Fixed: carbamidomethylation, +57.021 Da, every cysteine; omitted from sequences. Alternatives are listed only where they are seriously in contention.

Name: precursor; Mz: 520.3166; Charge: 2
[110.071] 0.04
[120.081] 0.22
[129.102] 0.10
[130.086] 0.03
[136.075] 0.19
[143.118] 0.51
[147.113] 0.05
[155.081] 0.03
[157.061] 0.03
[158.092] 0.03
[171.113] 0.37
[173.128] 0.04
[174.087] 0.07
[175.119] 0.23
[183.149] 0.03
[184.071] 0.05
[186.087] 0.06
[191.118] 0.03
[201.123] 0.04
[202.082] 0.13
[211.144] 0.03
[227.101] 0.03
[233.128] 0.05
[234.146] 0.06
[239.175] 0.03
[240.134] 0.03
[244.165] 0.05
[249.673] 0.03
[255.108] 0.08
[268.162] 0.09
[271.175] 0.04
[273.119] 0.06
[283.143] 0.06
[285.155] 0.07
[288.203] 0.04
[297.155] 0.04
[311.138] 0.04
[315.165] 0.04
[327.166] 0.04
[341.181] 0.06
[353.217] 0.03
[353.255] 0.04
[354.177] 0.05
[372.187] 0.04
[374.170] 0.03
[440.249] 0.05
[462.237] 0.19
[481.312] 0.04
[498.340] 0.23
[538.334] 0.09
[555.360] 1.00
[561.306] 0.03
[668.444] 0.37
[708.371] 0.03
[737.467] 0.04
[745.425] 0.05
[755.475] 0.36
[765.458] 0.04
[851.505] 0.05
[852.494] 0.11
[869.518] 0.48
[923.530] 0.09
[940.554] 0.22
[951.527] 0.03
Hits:
  VANSLGPLLR (near certain, 99%)
Mods: none; Monoisotopic mass: 1038.6186 Da; Error: +0.1 ppm; Share of listed intensity explained: 76%; Bond coverage: 8 of 9; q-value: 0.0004; Observed mass: 1038.619 Da; Order not shown by the fragments: P7-L8
Annotated peaks: 143.12 a2; 155.08 internal-GP; 158.09 y1-NH3; 171.11 b2; 173.13 internal-SL-CO; 174.09 internal-NS-CO; 175.12 y1; 183.15 internal-PL-CO; 184.07 internal-NS-H2O; 186.09 internal-AN; 201.12 internal-SL; 202.08 internal-NS; 211.14 internal-PL; 255.11 internal-ANS-H2O; 268.16 internal-LGP; 271.18 y2-NH3; 273.12 internal-ANS; 285.16 b3; 288.20 y2; 297.16 internal-NSL-H2O; 315.17 internal-NSL; 354.18 b4-H2O; 372.19 b4; 481.31 y4-NH3; 498.34 y4; 538.33 y5-NH3; 555.36 y5; 668.44 y6; 737.47 y7-H2O; 755.48 y7; 851.51 y8-H2O; 852.49 y8-NH3; 869.52 y8; 923.53 y9-NH3; 940.55 y9

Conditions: Species in the dataset: Spodoptera frugiperda and Trichoplusia ni. Recorded for this sample: strain: Sf21; material: cells; extract: tryptic peptides, high pH reversed-phase prefractionated; method: MaxQuant Andromeda peak list, HCD FTMS. Protein cleavage by trypsin. These are deconvoluted peaks, so an ion of higher charge, the precursor included, can appear at its 1+ m/z.